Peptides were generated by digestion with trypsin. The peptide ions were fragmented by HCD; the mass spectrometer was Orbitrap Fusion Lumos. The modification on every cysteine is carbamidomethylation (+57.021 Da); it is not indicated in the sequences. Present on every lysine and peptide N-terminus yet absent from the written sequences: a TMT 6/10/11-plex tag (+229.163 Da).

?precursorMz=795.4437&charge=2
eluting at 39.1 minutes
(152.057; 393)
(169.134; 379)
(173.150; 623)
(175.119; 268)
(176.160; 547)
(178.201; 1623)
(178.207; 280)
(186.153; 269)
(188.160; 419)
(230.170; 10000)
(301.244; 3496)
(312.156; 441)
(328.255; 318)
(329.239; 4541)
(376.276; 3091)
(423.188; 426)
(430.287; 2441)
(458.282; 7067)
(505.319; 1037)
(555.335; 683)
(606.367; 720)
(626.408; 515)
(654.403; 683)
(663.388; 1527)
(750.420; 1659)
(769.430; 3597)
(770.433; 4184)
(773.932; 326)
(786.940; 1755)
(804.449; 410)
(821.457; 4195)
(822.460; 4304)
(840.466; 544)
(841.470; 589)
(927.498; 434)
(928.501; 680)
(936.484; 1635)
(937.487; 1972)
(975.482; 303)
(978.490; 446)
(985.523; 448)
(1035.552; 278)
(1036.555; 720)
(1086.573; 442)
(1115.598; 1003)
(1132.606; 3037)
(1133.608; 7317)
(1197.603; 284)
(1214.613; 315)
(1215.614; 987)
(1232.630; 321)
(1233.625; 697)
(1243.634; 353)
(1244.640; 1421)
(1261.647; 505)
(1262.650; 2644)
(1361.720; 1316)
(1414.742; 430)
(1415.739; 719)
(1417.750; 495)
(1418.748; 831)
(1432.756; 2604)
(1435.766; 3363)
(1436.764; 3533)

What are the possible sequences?
1) VEPVDASGTEK - almost certain

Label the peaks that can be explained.
376.276 (y1) | 505.319 (y2) | 606.367 (y3) | 663.388 (y4) | 750.420 (y5) | 821.457 (y6) | 936.484 (y7) | 1035.552 (y8) | 1132.606 (y9) | 1261.647 (y10) | 329.239 (b1) | 458.282 (b2) | 555.335 (b3) | 654.403 (b4) | 769.430 (b5) | 840.466 (b6) | 927.498 (b7) | 1214.613 (b10) | 1243.634 (y10-H2O) | 822.460 (b6-H2O) | 301.244 (a1) | 430.287 (a2) | 626.408 (a4) | 312.156 (PVD internal) | 230.170 (intact tag) | 841.470 (b6+i)

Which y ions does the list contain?
y1, y2, y3, y4, y5, y6, y7, y8, y9 and y10.

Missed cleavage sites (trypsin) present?
No missed sites.